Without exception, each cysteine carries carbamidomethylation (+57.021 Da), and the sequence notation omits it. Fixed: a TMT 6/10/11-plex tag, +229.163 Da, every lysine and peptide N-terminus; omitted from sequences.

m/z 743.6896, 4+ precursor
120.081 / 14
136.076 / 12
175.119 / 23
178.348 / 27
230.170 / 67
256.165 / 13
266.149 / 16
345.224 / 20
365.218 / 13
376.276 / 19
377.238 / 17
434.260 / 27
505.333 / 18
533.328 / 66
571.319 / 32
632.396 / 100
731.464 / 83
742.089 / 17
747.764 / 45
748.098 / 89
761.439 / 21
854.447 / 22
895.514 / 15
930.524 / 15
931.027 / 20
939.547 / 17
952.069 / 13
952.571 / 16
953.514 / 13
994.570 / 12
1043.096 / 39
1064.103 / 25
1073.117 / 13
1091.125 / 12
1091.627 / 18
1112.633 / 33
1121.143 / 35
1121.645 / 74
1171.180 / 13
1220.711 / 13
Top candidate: FGVVVPPAVAGARPELLVVGSRPELGR (0.90)
Calculated monoisotopic mass: 2970.7334 Da; Cleavages seen: 10 of 26; Protein match: Laforin (EPM2A, O95278); Observed mass: 2970.729 Da
Fragment assignments: 175.119: y1, 345.224: y3, 571.319: y5, 761.439: y14 2+, 1121.143: y22 2+, 747.764: y22 3+, 377.238: b1, 434.260: b2, 533.328: b3, 632.396: b4, 731.464: b5, 952.069: b17 2+, 854.447: y8-NH3, 953.514: y9-NH3, 930.524: y18-NH3 2+, 1064.103: y21-NH3 2+, 1112.633: y22-NH3 2+, 505.333: a3, 256.165: internal GVV, 266.149: internal PPA, 365.218: internal VPPA, 120.081: imm. F, 230.170: cleaved tag, 748.098: y22 3+ M+1, 931.027: y18-NH3 2+ M+1, 952.571: b17 2+ M+1, 1121.645: y22 2+ M+1

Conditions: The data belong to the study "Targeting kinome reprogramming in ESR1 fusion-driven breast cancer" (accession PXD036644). Species in the dataset: Homo sapiens and Mus musculus. Experimental condition: material: patient-derived xenograft tumor; clinical group: ER-positive breast cancer; fraction: 05. The peptides result from digestion with trypsin. The instrument was LTQ Orbitrap, and the fragmentation method was HCD.